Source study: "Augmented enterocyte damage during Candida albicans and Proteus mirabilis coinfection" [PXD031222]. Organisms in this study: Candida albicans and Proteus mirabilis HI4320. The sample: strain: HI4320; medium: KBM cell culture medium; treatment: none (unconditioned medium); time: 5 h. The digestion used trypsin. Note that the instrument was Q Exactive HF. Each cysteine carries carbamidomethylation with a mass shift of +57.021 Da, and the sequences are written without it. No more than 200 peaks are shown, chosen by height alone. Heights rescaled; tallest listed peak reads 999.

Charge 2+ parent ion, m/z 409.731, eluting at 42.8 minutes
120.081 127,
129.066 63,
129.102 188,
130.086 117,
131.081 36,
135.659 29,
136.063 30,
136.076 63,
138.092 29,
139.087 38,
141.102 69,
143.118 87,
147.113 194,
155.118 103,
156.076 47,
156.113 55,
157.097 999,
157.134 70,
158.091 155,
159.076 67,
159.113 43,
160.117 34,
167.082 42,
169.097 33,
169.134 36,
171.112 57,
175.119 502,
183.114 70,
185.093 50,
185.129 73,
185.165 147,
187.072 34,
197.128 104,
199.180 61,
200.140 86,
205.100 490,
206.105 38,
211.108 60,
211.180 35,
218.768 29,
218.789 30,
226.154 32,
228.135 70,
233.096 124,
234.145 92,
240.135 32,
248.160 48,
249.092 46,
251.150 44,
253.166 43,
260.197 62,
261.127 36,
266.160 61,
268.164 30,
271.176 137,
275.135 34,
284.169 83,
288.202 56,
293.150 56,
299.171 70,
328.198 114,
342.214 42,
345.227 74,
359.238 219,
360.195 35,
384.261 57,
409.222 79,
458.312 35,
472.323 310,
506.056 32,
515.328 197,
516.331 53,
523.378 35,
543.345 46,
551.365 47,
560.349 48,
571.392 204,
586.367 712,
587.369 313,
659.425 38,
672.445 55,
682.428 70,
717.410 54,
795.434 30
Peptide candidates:
1. TMAGLGLR	very high
Modified residues: none; Chemical formula: C34H63N11O10S; Calculated mass: 817.4480 Da; Matched intensity: 37%; Bond coverage: 7 of 7; Protein: Large ribosomal subunit protein uL30 (rpmD, B4F1K2); Residues: 23-30; Protein's organism: Proteus mirabilis; Measured neutral mass: 817.447 Da; Stretches of unproven order: none
Explained peaks:
158.091	y1-NH3
175.119	y1
205.100	a2
206.105	a2 M+1
228.135	internal GLG
233.096	b2
271.176	y2-NH3
288.202	y2
299.171	internal AGLG
328.198	y3-NH3
345.227	y3
458.312	y4
515.328	y5
516.331	y5 M+1
586.367	y6
587.369	y6 M+1
717.410	y7